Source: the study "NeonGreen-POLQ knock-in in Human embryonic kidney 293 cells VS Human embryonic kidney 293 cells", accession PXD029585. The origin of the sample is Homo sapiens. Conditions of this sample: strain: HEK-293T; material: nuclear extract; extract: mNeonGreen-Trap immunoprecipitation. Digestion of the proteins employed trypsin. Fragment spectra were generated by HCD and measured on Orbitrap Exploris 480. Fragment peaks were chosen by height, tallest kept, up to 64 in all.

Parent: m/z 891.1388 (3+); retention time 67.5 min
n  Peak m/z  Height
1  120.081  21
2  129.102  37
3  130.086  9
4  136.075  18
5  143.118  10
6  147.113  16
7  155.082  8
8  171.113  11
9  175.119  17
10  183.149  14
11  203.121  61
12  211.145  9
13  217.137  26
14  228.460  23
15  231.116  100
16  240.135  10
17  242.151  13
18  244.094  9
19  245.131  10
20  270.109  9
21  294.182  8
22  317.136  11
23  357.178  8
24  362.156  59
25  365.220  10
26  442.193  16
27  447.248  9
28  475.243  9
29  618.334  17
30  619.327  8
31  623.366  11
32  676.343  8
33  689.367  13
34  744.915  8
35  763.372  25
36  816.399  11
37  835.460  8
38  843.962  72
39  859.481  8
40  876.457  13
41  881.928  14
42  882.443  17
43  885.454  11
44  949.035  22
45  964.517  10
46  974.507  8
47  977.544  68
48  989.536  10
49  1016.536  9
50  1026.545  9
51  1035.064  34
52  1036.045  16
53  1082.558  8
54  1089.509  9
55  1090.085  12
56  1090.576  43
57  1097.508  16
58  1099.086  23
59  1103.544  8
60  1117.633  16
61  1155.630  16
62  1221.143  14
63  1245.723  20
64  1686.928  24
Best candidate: MVMIQDGPLPTGADKPLRITGDAFK [confident]
Molecular formula: C118H195N31O35S2; Intensity explained: 73%; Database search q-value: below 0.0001; Source protein: Far upstream element-binding protein 3 (FUBP3, Q96I24)
Fragment ions: 120.081 imm. F, 129.102 y1-H2O, 130.086 y1-NH3, 147.113 y1, 155.082 int(GP), 183.149 int(PL-CO), 203.121 a2, 211.145 int(PL), 217.137 int(MI-CO), 231.116 b2, 242.151 int(IQ), 244.094 int(QD), 245.131 int(MI), 270.109 int(DGP), 294.182 y2, 357.178 int(IQD), 362.156 b3, 365.220 y3, 442.193 int(PTGAD), 447.248 a4, 475.243 b4, 623.366 y11^2, 744.915 y14^2, 835.460 y16-NH3^2, 843.962 y16^2, 885.454 precursor-NH3^3, 949.035 y18^2, 977.544 y19^2, 1026.545 y20-NH3^2, 1035.064 y20^2, 1090.085 y21-H2O^2, 1090.576 y21-NH3^2, 1099.086 y21^2, 1117.633 y10, 1155.630 y22^2, 1221.143 y23^2, 1245.723 y11, 1686.928 y16